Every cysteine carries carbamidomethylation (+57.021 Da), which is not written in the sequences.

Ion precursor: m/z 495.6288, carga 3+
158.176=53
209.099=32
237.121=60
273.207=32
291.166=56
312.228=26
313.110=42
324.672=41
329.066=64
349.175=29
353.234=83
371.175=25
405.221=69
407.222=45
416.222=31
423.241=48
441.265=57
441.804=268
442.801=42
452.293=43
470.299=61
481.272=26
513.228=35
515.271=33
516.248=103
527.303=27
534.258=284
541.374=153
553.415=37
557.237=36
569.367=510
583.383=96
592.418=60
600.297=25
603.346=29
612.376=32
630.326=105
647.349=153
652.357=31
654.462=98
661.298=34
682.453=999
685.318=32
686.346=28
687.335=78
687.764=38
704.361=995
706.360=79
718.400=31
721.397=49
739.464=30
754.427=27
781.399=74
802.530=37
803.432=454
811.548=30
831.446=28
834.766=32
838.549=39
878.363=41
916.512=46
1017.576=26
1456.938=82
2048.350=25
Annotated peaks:
y3	291.17
VVL internal	312.23
b4-H2O	452.29
b4	470.30
y5-H2O	516.25
y5	534.26
a5	541.37
b5	569.37
a6	654.46
b6	682.45
y7-H2O	686.35
y7-NH3	687.34
y7	704.36
y8	803.43
b8	838.55
y9	916.51
Match: KLEVVLVGLENSGK
Probability correct: 99%
Mods: none | Molecular formula: C66H117N17O21 | From protein: ADP-ribosylation factor protein 8 (AM587_10013120, W2IPI8) | Position in protein: 16-29 | Neutral mass: 1483.865 Da

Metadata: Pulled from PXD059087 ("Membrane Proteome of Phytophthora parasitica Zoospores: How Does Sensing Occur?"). The sample was prepared from Phytophthora nicotianae. The sample: material: zoospore flagella membrane fraction; time: zoospore stage; medium: V8 liquid medium, then 2% water agar for 7 days, zoospores released in water; extract: membrane-enriched (Mem-PER), SDS-PAGE gel band in-gel tryptic digest. Proteolytic enzyme: trypsin. The mass spectrometer used for acquisition was timsTOF Pro.